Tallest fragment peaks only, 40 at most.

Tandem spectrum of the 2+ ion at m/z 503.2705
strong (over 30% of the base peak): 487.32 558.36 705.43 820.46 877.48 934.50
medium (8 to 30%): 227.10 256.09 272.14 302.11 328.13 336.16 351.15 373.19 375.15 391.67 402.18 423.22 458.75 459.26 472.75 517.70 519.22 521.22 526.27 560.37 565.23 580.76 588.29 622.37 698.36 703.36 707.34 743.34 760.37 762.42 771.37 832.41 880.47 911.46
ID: AGGDFAQLVK
Confidence: confident
PTMs: none
Precursor error: -2.6 ppm
Matched intensity: 52%
Backbone bonds with an ion: 7 of 9
Source protein: Uncharacterized protein (CCNA_03557, A0A0H3CBW5)
Position in protein: 107-116
Precursor neutral mass: 1004.526 Da
Stretches of unproven order: Q7-L8, V9-K10
Assigned peaks:
y4: 487.32
y5: 558.36
y6: 705.43
y7: 820.46
y8: 877.48
y9: 934.50
b6: 519.22
b8: 760.37
y9-H2O 2+: 458.75
b8-NH3: 743.34

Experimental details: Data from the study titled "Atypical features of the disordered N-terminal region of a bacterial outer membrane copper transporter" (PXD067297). Origin (species): Caulobacter vibrioides NA1000. Recorded for this sample: strain: NA1000; medium: PYE. The protease here was trypsin. Instrument = timsTOF Pro.